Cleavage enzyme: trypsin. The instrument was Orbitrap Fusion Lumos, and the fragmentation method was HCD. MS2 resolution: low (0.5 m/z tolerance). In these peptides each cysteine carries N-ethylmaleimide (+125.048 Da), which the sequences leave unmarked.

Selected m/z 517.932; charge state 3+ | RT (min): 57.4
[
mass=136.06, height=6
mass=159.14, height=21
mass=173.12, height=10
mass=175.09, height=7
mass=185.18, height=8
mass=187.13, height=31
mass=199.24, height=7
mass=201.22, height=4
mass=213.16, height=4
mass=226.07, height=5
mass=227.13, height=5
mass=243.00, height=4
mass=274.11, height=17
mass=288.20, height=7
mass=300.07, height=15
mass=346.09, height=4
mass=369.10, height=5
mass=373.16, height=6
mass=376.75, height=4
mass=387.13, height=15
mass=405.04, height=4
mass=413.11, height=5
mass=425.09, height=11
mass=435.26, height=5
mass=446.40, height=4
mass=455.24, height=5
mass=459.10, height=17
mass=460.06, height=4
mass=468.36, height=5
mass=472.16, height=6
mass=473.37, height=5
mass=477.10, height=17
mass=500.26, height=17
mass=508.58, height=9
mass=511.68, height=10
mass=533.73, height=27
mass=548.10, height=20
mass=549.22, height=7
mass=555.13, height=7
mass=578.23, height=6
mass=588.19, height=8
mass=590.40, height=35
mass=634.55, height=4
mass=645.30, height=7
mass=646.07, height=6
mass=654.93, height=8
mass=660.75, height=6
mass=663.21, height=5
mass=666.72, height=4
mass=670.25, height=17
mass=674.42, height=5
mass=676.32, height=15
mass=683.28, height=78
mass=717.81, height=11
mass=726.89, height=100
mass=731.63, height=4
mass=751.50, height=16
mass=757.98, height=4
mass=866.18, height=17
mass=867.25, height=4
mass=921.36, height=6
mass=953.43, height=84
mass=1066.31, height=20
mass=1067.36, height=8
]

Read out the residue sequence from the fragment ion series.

Precursor m/z 517.932 at 3+ works out to 1550.774 Da neutral mass.

Take water plus a proton (19.018) as the start and read the y series from the C-terminus:
y1 175.09: +156.07 = R
y2 288.20: +113.11 = L/I
y3 425.09: +136.89 = H
y4 588.19: +163.10 = Y
y5 751.50: +163.31 = Y
y6 866.18: +114.68 = D
y7 953.43: +87.25 = S
y8 1066.31: +112.88 = L/I
From the last y ion to the whole peptide (MH+): 485.47 = an unread stretch

From a start of one proton (1.007), the b ions read from the N-terminal end:
b? 187.13: +186.12 = a gap (could be W, or A + D, or E + G, or S + V, in either order)
b? 373.16: +186.03 = a gap (could be W, or A + D, or E + G, or S + V, in either order)

b 373.16 plus y 1066.31 differs from the neutral mass plus two protons by 113.32 = L/I

Result: {186.12}{186.03}LLSDYYHLR, incomplete where a mass is shown. Each L may be isoleucine.

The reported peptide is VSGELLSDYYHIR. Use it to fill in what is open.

186.12 Da is VS, whose residues add up to 186.100.
186.03 Da is GE, whose residues add up to 186.064.
Peptide mass: 1550.773 Da (calculated).

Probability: 99%
Peaks accounted for:
136.06,imm(Y)
159.14,a2
175.09,y1
187.13,b2
213.16,y3++
226.07,b3-H2O
288.20,y2
300.07,b6++
373.16,b4
425.09,y3
477.10,y7++
533.73,y8++
588.19,y4
590.40,y9++
654.93,y10++
683.28,y11++
717.81,y12-H2O++
726.89,y12++
751.50,y5
866.18,y6
867.25,y6 M+1
953.43,y7
1066.31,y8
1067.36,y8 M+1